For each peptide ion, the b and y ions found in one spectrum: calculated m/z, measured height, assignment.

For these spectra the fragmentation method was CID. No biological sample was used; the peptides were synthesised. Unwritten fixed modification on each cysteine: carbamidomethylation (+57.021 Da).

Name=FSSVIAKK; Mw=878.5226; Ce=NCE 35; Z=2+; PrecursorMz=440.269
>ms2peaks
147.113: 8 y1
235.108: 28 b2
275.208: 5 y2
322.140: 2 b3
323.218: 13 y6^2
346.245: 15 y3
367.216: 18 b7^2
421.208: 6 b4
459.329: 34 y4
534.292: 5 b5
558.397: 20 y5
605.329: 5 b6
645.429: 100 y6
732.461: 34 y7
733.424: 18 b7

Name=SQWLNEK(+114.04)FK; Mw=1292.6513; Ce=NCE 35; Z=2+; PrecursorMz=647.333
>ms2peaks
216.098: 26 b2
294.181: 5 y2
390.206: 2 y5^2
402.177: 30 b3
500.746: 7 b7^2
515.261: 20 b4
536.319: 18 y3
539.788: 57 y7^2
574.280: 8 b8^2
603.817: 11 y8^2
629.304: 90 b5
665.362: 16 y4
758.347: 10 b6
779.405: 64 y5
892.489: 44 y6
1000.485: 10 b7
1078.568: 100 y7
1147.553: 16 b8

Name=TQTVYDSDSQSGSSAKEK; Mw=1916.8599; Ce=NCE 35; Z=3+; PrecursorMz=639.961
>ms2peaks
230.114: 6 b2
331.161: 2 b3
504.751: 3 y10^2
605.781: 2 y12^2
663.294: 4 y13^2
744.826: 19 y14^2
794.360: 16 y15^2
795.352: 10 b7
844.884: 100 y16^2

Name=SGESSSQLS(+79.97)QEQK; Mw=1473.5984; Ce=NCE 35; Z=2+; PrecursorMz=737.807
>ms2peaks
274.103: 8 b3
275.171: 11 y2
361.135: 15 b4
404.214: 18 y3
448.167: 11 b5
514.226: 2 y8^2
532.273: 16 y4
535.199: 7 b6
557.742: 3 y9^2
601.258: 48 y10^2
663.258: 22 b7
665.780: 11 y11^2
694.290: 7 y12^2
699.271: 100 y5
776.342: 38 b8
812.355: 34 y6
940.414: 3 y7
943.340: 1 b9
1027.446: 29 y8
1071.399: 7 b10
1114.478: 22 y9
1200.442: 10 b11
1201.510: 19 y10
1328.500: 17 b12
1330.552: 2 y11